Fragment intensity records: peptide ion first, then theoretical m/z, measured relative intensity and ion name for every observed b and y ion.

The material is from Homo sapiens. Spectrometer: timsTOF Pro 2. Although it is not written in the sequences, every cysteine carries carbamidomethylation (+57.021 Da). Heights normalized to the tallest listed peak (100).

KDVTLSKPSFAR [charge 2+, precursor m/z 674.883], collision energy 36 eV
557.329 100 b5
705.404 57 y6
792.436 61 y7
905.520 86 y8
1105.636 73 y10
1220.663 62 y11

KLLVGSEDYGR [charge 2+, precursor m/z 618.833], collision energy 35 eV
232.140 20 y2
355.270 89 b3
395.204 63 y3
454.339 43 b4
510.231 58 y4
639.273 50 y5
726.305 73 y6
783.327 100 y7
842.462 65 b8
882.395 98 y8
995.479 47 y9
1108.563 20 y10

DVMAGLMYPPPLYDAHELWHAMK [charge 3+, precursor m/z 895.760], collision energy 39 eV
346.143 99 b3
474.202 52 b5
587.286 83 b6
619.293 71 y10 2+
718.326 40 b7
785.413 46 y6
881.390 21 b8
902.946 100 y15 2+
984.477 53 y16 2+
1049.998 65 y17 2+
1051.514 60 y8
1106.540 64 y18 2+
1135.050 64 y19 2+
1170.569 85 y20 2+
1236.089 49 y21 2+
1400.642 36 y11